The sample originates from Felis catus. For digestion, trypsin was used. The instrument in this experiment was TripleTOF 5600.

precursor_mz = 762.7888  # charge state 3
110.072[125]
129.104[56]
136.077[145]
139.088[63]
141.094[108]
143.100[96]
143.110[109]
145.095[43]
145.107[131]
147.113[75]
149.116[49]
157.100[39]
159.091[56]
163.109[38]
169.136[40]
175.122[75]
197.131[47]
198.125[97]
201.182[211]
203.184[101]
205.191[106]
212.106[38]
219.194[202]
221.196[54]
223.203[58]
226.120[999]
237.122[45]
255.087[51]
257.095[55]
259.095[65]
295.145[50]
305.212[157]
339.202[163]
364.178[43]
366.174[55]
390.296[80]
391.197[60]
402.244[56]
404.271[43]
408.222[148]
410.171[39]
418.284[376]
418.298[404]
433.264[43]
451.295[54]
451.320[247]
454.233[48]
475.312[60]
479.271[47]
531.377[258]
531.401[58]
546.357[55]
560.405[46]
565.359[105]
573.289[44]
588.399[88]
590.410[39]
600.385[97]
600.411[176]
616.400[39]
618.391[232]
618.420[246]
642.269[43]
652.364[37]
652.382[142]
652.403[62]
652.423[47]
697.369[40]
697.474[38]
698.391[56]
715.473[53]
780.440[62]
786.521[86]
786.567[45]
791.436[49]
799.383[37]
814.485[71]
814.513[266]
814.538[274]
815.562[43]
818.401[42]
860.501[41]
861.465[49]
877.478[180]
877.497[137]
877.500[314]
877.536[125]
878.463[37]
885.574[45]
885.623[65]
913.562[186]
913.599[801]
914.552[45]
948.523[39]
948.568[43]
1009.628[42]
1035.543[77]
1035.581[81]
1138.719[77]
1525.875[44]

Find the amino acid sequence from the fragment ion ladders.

The precursor m/z of 762.7888 at charge 3+ translates to a neutral mass of 2285.345 Da.

The y-ion series, read from the C-terminus, with a start of 19.018 (water plus a proton):
y1 451.320: +432.302 = K(+304.21)
y2 565.359: +114.039 = N
y3 652.403: +87.044 = S
y5 877.500: +225.097 = possibly P + Q
y6 948.523: +71.023 = A
How far from the last y ion to MH+? 1337.83 = an unassigned stretch

b series, reading in from the N-terminus, initial value a proton (1.007):
b1 418.298: +417.291 = L/I with the terminal +304.21
b2 531.377: +113.079 = L/I
b3 618.420: +87.043 = S
b4 715.473: +97.053 = P
b5 814.538: +99.065 = V
b6 913.599: +99.061 = V
b8 1138.719: +225.120 = possibly P + Q

The complement of y 948.523 lies 200.12 from b 1138.719: possibly L/I + S, or T + V

These steps get as far as (itraq8)-LLSPVV(225.120 Da)(200.12 Da)A(225.097 Da)SNK(itraq8), leaving the gaps open. L is written for L/I.

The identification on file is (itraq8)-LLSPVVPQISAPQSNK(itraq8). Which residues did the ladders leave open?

225.120 Da is PQ, whose residues add up to 225.111.
200.12 Da is IS, whose residues add up to 200.116.
225.097 Da is PQ, whose residues add up to 225.111.
The whole peptide comes to 2285.357 Da, against 2285.345 measured.

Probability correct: 99%
Marked peaks:
intact tag	305.212
internal PQI	339.202
a_1	390.296
b_1	418.298
y_1	451.320
b_2	531.377
y_2	565.359
a_3	590.410
b_3-H2O	600.411
b_3	618.420
y_3	652.403
b_4	715.473
y_4	780.440
b_5	814.538
y_5	877.500
b_6	913.599
y_6	948.523
y_7	1035.581
b_8	1138.719